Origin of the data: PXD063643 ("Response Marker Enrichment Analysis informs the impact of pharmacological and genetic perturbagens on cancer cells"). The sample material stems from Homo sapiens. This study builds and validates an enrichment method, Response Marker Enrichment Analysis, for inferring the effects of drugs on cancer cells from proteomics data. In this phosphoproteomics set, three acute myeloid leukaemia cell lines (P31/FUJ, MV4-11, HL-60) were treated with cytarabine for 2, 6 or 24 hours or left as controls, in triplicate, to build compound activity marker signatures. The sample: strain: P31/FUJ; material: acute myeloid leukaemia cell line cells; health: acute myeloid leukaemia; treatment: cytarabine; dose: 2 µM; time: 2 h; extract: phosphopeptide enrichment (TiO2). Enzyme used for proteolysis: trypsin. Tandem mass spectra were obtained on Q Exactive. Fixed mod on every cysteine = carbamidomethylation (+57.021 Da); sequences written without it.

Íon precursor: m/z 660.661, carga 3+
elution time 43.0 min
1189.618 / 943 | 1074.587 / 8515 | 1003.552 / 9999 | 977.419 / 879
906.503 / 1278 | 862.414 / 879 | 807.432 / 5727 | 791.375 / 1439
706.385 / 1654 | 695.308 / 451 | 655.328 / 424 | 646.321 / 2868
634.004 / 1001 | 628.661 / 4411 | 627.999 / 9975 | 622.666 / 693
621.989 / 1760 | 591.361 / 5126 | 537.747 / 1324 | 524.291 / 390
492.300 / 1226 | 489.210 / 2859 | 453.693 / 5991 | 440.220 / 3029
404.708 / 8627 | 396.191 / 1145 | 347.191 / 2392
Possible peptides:
1. DRRPS[Phospho]VDAPVTDVGFLR (confidence 99%)
Chemical formula: C82H135N26O29P | Monoisotopic mass: 1978.9626 Da | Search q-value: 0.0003 | From protein: Brain-enriched guanylate kinase-associated protein (BEGAIN, Q9BUH8) | Species: Homo sapiens | Neutral mass: 1978.961 Da
Peak labels:
1189.618 / 943 [y11] | 1074.587 / 8515 [y10] | 1003.552 / 9999 [y9] | 977.419 / 879 [b8]
906.503 / 1278 [y8] | 862.414 / 879 [n/a] | 807.432 / 5727 [y7] | 791.375 / 1439 [n/a]
706.385 / 1654 [y6] | 695.308 / 451 [b12 2+] | 655.328 / 424 [n/a] | 646.321 / 2868 [b12-H3PO4 2+]
634.004 / 1001 [n/a] | 628.661 / 4411 [n/a] | 627.999 / 9975 [prec-H3PO4 3+] | 622.666 / 693 [n/a]
621.989 / 1760 [n/a] | 591.361 / 5126 [y5] | 537.747 / 1324 [n/a] | 524.291 / 390 [n/a]
492.300 / 1226 [n/a] | 489.210 / 2859 [b8 2+] | 453.693 / 5991 [b7 2+] | 440.220 / 3029 [b8-H3PO4 2+]
404.708 / 8627 [b7-H3PO4 2+] | 396.191 / 1145 [n/a] | 347.191 / 2392 [b6-H3PO4 2+]